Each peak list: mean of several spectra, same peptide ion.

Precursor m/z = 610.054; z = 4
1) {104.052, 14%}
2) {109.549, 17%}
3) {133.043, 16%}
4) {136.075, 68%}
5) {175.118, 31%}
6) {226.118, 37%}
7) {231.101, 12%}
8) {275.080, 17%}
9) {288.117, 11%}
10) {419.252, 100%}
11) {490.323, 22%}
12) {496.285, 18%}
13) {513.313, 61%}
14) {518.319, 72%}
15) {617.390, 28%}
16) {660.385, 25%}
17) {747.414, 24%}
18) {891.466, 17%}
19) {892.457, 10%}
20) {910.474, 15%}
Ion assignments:
175.118 y1 +R
513.313 y4 +PQI
660.385 y5 +F
747.414 y6 +S
910.474 y7 +Y
419.252 b1 +[iTRAQ8plex]-N
518.319 b2 +V
617.390 b3 +V
891.466 b5 +C[Carbamidomethyl]N
496.285 y4-NH3
892.457 y7-H2O
490.323 a2
226.118 int PQ
231.101 int TE
275.080 int C[Carbamidomethyl]N
288.117 int TEG
104.052 imm(M)
133.043 imm(C(cam))
136.075 imm(Y)
Suggested sequence: [iTRAQ8plex]-NVVC[Carbamidomethyl]NFTEGAMYSFPQIR (confidence 99%)
Modifications: an iTRAQ 8-plex tag on the N-terminus and carbamidomethylation on C4; Molecular formula: C101[13C]7H165N28[15N]O31S2; Theoretical neutral mass: 2436.1873 Da; Intensity explained: 97%; Order not fixed by the main ion series: C4-N5, F6-M11, P15-I17

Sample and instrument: The sample was taken from Arabidopsis thaliana. Method used for fragmentation: HCD.